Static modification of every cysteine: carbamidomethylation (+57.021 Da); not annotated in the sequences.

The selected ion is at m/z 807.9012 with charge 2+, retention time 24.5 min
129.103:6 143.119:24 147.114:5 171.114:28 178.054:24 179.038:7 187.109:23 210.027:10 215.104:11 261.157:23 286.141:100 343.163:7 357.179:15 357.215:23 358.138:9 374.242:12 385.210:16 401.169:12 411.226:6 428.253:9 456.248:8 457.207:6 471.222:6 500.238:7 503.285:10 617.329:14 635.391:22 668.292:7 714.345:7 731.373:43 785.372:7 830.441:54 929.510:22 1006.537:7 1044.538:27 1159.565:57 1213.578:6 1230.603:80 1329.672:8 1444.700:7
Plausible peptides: {"GLDVADDVVNNEINK": "99%"}
Mods: none | Calculated mass: 1613.7897 Da | Precursor error: -1.1 ppm | Backbone bonds with an ion: 13 of 14 | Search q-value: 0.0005 | Neutral mass: 1613.788 Da
Assigned peaks:
- 129.103: y1-H2O+
- 143.119: a2+
- 147.114: y1+
- 171.114: b2+
- 187.109: int DV-CO
- 215.104: int DV
- 261.157: y2+
- 286.141: b3+
- 357.179: int NEI
- 357.215: y3-NH3+
- 358.138: int NNE
- 374.242: y3+
- 385.210: b4+
- 401.169: int DVAD
- 428.253: a5+
- 456.248: b5+
- 457.207: int VNNE
- 471.222: int NNEI
- 503.285: y4+
- 617.329: y5+
- 668.292: b7-H2O+
- 714.345: y6-NH3+
- 731.373: y6+
- 785.372: b8+
- 830.441: y7+
- 929.510: y8+
- 1044.538: y9+
- 1159.565: y10+
- 1213.578: y11-NH3+
- 1230.603: y11+
- 1329.672: y12+
- 1444.700: y13+

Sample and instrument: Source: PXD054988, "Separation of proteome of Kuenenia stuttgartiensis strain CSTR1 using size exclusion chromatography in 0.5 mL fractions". Source species: Candidatus Kuenenia stuttgartensis. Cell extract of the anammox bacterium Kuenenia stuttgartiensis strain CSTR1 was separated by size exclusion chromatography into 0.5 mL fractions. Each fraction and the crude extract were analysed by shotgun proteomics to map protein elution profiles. Recorded for this sample: run type: fraction series; strain: CSTR1; material: cell extract; extract: size exclusion fraction F17 (0.5 mL); fraction: F17. The protease used was trypsin. The peptide ions were fragmented by HCD; the mass spectrometer was Orbitrap Fusion.